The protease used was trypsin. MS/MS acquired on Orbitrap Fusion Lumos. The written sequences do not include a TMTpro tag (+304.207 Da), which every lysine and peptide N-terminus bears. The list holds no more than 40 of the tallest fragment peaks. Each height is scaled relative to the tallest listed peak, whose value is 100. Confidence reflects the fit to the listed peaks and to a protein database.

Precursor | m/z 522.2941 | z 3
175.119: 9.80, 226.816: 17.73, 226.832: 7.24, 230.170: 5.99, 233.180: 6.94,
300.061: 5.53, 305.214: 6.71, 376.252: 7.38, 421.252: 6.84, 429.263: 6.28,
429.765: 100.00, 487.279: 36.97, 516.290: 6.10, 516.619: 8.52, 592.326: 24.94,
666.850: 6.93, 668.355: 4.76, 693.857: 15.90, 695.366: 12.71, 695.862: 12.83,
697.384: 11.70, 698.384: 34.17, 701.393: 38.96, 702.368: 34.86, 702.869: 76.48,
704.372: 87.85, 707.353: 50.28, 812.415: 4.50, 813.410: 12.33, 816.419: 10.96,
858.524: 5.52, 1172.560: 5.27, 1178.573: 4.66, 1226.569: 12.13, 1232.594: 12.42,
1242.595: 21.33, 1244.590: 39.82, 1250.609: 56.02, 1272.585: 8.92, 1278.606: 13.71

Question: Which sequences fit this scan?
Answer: ATDDHNKR [98%]

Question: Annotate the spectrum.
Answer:
mz,ion
429.765,y4^2
707.353,b4
487.279,y5^2
592.326,b3
175.119,y1
516.619,prec-17^3
376.252,b1
421.252,y4-17^2
305.214,cleaved tag
516.290,prec-18^3
858.524,y4